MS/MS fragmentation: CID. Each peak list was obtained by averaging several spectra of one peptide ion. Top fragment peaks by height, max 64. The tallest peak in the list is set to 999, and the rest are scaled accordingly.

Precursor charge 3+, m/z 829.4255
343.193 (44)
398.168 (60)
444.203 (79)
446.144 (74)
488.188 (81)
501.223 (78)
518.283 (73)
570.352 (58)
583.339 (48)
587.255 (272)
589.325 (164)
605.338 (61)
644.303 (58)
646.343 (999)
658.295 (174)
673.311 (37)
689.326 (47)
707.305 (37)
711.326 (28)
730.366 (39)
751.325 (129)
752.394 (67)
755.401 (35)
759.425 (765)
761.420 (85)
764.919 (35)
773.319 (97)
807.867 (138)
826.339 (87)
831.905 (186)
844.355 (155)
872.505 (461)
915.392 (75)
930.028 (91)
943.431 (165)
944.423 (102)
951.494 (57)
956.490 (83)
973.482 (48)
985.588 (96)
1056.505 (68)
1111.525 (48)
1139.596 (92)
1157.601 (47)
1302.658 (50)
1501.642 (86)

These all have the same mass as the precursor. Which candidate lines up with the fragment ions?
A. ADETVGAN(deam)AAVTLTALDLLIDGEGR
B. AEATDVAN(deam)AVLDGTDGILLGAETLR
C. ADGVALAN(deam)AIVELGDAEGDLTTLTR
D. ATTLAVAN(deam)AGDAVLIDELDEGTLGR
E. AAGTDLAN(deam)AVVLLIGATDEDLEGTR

B, AEATDVAN(deam)AVLDGTDGILLGAETLR. Tally of matched b and y ions: 3 for A, 14 for B, 0 for C, 1 for D and 0 for E.

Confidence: 0.99
Assigned peaks: 518.283 = y(4), 589.325 = y(5), 646.343 = y(6), 759.425 = y(7), 872.505 = y(8), 985.588 = y(9), 488.188 = b(5), 587.255 = b(6), 658.295 = b(7), 773.319 = b(8), 844.355 = b(9), 943.431 = b(10), 1056.505 = b(11), 1501.642 = b(16), 826.339 = b(9)-H2O, 944.423 = b(10) M+1